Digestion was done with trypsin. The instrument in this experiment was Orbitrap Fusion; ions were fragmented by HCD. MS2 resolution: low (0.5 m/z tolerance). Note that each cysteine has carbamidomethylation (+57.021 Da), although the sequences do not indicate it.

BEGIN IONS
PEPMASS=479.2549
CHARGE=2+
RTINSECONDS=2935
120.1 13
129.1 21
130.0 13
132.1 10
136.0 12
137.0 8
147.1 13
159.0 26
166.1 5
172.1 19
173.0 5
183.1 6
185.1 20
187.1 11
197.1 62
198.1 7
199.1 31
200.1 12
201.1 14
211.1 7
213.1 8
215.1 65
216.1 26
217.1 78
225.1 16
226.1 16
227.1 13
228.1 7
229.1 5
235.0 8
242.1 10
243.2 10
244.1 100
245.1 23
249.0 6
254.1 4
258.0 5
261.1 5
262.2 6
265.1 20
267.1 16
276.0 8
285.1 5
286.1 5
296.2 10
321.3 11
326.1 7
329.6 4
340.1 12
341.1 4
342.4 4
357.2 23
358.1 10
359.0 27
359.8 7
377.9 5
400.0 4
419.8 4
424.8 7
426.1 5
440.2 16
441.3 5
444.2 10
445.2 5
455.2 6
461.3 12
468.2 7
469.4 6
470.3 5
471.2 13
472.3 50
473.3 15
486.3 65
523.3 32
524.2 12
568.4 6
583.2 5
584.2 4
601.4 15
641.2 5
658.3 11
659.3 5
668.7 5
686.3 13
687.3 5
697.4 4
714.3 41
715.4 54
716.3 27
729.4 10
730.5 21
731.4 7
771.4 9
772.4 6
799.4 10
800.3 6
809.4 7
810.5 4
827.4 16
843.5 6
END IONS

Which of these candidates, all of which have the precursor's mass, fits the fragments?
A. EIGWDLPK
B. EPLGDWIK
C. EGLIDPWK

A, which is EIGWDLPK. How many b and y ions does each candidate match? 12 for A, 4 for B and 5 for C.

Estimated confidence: 99%
Peak annotations:
129.1	y1-H2O+
147.1	y1+
159.0	imm(W)
215.1	a2+
225.1	b2-H2O+
226.1	y2-H2O+
243.2	b2+
244.1	y2+
357.2	y3+
455.2	y4-NH3+
468.2	b4-H2O+
472.3	y4+
473.3	y4+ M+1
486.3	b4+
583.2	b5-H2O+
601.4	b5+
658.3	y5+
659.3	y5+ M+1
697.4	y6-H2O+
714.3	b6+
715.4	y6+
716.3	y6+ M+1